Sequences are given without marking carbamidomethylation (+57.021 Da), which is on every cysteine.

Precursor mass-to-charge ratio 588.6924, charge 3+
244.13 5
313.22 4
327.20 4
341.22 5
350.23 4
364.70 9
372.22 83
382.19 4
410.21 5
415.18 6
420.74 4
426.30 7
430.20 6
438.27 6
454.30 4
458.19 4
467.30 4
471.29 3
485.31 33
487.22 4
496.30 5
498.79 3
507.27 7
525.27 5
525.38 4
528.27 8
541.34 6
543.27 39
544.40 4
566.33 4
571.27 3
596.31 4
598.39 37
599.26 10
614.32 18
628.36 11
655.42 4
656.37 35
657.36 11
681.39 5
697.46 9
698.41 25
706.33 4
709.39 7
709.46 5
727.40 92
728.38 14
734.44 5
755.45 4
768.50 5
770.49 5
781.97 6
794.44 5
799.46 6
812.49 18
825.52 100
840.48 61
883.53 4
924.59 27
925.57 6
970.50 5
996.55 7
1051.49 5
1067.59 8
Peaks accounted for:
244.13  internal KD
313.22  b3
327.20  internal VGAV
372.22  y4
415.18  internal DADL
420.74  b8++
485.31  y5
498.79  b10++
596.31  b6-H2O
598.39  y6
614.32  b6
697.46  y7
709.39  b7-H2O
727.40  b7
768.50  y8
781.97  y16-NH3++
825.52  y9
840.48  b8
924.59  y10
996.55  b10
1067.59  b11
Leading candidate: AIKDADLIVGAVLIPGAK (98%)
Modified residues: none
Theoretical neutral mass: 1763.0557 Da
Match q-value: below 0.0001

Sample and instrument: The sample was sourced from Flavobacterium johnsoniae. The protease used was trypsin. Run on timsTOF Pro.